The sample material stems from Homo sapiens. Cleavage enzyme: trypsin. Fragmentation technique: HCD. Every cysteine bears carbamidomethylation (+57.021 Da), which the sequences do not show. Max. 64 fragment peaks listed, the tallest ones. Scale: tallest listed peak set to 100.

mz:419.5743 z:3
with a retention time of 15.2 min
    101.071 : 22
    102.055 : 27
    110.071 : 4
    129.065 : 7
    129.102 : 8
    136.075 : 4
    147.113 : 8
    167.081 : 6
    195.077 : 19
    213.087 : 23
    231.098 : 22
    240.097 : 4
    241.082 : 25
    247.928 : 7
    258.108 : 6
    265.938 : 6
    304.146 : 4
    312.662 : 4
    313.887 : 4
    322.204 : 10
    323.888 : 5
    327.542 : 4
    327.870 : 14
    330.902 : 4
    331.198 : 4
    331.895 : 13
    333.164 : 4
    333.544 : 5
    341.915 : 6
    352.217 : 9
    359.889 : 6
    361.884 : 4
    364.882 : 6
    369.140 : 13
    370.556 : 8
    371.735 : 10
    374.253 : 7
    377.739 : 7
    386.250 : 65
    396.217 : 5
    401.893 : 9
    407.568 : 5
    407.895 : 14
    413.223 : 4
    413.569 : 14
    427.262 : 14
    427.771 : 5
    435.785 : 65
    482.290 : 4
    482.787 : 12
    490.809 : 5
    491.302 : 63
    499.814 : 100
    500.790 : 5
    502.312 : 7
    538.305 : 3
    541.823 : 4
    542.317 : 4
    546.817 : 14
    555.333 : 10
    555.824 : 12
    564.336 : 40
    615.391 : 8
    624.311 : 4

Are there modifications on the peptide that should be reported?
No.

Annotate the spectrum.
y8++ (499.814), y7++ (435.785), y6++ (386.250), y8-NH3++ (491.302), y9++ (564.336), a1 (102.055), b2-H2O (241.082), a2 (231.098), imm Q (101.071), precursor-H2O+++ (413.569), b3-H2O (369.140), y9-NH3++ (555.824), y9-H2O++ (555.333), y1-H2O (129.102), y5 (615.391), y1 (147.113), y3 (374.253), y4 (502.312), y6-NH3++ (377.739), int(EQ) (258.108), y8+++ (333.544), int(EQ-H2O) (240.097), b5-H2O (624.311), b5-H2O++ (312.662)

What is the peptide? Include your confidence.
EEQVRLQARK, probability 99%